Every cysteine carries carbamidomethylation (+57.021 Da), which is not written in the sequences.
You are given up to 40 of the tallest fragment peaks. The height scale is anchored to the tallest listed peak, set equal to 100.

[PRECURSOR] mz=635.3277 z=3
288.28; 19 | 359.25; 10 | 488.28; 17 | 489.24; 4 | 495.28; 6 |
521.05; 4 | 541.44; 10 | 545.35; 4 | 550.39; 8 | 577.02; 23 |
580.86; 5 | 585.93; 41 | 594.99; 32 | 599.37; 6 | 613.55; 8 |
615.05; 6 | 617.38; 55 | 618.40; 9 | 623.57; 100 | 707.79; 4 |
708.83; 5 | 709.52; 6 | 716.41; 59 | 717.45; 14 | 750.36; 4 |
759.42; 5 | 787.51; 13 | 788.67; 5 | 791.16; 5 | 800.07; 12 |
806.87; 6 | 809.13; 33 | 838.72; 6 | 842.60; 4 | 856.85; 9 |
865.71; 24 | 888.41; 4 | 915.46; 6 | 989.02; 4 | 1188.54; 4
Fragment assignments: -
Putative peptide: no peptide assigned
Observed mass: 1902.961 Da

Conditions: Source organism: Trypanosoma brucei. Conditions of this sample: material: cell lysate; treatment: affinity pull-down with TbUMSBP2 bait; extract: high-salt eluate, SDS-PAGE gel band, tryptic digest. enzyme=trypsin. For these measurements the instrument was LTQ Orbitrap and fragmentation was done by CID. Fragments were measured at unit resolution, so match them within 0.5 m/z.